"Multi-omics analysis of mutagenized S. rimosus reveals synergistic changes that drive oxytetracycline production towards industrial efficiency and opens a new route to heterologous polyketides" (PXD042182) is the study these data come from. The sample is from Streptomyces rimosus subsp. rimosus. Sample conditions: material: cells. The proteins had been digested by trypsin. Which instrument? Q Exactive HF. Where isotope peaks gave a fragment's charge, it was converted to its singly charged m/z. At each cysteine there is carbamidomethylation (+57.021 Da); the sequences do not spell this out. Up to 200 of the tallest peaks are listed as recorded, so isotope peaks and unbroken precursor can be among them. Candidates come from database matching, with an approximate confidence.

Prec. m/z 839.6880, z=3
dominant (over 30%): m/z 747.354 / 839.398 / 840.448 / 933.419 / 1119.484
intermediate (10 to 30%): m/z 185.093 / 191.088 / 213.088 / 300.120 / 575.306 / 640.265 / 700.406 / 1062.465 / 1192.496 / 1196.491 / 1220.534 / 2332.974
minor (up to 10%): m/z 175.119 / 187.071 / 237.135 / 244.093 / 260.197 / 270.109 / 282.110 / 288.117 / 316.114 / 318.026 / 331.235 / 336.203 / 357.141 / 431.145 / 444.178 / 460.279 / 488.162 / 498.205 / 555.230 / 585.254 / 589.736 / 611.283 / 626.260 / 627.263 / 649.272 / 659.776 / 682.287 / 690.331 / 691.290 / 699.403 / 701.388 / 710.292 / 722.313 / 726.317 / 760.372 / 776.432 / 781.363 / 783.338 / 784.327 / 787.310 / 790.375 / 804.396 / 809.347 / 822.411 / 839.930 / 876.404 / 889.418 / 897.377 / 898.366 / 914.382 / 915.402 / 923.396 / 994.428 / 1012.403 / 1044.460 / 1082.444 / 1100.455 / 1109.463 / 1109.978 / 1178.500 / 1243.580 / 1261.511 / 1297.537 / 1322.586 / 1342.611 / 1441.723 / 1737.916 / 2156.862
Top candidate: SPDGSVEHTGDNTTGEGEGDDEAIK, probability 99%
Mods: none
Chemical formula: C99H153N29O48
Monoisotopic mass: 2516.0423 Da
Precursor error: -0.0 ppm
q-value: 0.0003
Protein: General stress protein 16U (yceD8, A0ABY3Z8F8)
Residues: 68-92
Interpreted peaks:
mz,ion
185.093,b(2)
187.071,int. GE
213.088,int. PD
244.093,int. GEG
260.197,y(2)
270.109,int. PDG
282.110,b(3)-H2O
300.120,b(3)
316.114,int. EGE
331.235,y(3)
357.141,b(4)
431.145,int. DDEA
444.178,b(5)
460.279,y(4)
575.306,y(5)
585.254,int. PDGSVE
589.736,b(12)-H2O 2+
640.265,b(13)-H2O 2+
649.272,b(13) 2+
690.331,y(6)
691.290,b(14)-NH3 2+
747.354,y(7)
809.347,b(8)
876.404,y(8)
914.382,b(19) 2+
915.402,y(9)-H2O
923.396,y(18) 2+
933.419,y(9)
1044.460,y(10)-H2O
1062.465,y(10)
1082.444,b(11)
1119.484,y(11)
1196.491,b(12)
1220.534,y(12)
1297.537,b(13)
2332.974,y(23)